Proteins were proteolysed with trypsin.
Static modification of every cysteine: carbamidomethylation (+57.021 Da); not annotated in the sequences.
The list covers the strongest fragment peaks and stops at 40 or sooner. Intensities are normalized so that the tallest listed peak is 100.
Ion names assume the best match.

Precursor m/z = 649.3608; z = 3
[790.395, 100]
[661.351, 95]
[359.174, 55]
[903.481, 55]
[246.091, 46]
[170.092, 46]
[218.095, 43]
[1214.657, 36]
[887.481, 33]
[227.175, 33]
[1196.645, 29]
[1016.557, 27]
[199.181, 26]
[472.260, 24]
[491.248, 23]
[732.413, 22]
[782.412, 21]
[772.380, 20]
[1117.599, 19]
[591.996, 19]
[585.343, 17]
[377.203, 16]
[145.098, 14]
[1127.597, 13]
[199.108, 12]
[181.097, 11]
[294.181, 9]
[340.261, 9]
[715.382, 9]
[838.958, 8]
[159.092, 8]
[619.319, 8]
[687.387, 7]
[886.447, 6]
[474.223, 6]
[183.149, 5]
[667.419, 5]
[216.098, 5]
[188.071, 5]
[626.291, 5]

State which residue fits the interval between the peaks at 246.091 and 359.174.
Here the gap is 113.083, a match for leucine or isoleucine (L/I) with its residue mass of 113.084.

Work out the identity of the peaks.
y(7) 790.395 | y(6) 661.351 | b(3) 359.174 | y(8) 903.481 | b(2) 246.091 | a(2) 218.095 | y(11) 1214.657 | int(IL) 227.175 | y(11)-H2O 1196.645 | y(9) 1016.557 | int(IL-CO) 199.181 | b(4) 472.260 | y(4) 491.248 | b(6) 732.413 | y(7)-H2O 772.380 | y(10) 1117.599 | b(5) 585.343 | y(3) 377.203 | int(PT) 199.108 | int(PT-H2O) 181.097 | int(ILL) 340.261 | b(6)-NH3 715.382 | y(8)-NH3 886.447 | y(4)-NH3 474.223 | int(NT) 216.098

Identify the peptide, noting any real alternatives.
NMILLFPTLIEGINTEK - 99%

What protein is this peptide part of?
CENP-V/GFA domain-containing protein (SMACR_07608, A0A8S8ZZB8), residues 143 to 159.

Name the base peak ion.
m/z 790.395 is assigned as y(7), that is, the last 7 residues (EGINTEK), charge 1+.

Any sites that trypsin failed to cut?
It has none.

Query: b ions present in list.
b2, b3, b4, b5 and b6.